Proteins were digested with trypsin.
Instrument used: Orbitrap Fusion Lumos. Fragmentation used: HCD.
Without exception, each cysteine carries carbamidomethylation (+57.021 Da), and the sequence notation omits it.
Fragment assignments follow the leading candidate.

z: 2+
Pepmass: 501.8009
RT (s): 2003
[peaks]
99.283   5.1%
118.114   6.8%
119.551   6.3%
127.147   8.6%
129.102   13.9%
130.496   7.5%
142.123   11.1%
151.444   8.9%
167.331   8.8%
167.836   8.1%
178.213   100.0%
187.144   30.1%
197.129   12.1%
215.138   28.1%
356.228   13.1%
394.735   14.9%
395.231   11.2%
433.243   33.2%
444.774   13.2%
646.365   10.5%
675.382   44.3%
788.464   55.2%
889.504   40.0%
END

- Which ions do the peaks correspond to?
  433.243 y4 | 675.382 y5 +K[GG] | 788.464 y6 +L | 394.735 y6++ | 889.504 y7 +T | 215.138 b2 +LT | 129.102 y1-H2O | 197.129 b2-H2O | 187.144 a2 | 356.228 internal LK[GG]

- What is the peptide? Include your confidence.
  LTLK[GG]GTQK - 99%

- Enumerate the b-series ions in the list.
  b2.

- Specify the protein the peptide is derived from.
  Golgi SNAP receptor complex member 2 (GOSR2, O14653), residues 156 to 163.

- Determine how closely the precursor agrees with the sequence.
  The calculated m/z comes out at 501.8007, for an error of +0.3 ppm.

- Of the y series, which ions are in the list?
  y4, y5, y6 and y7.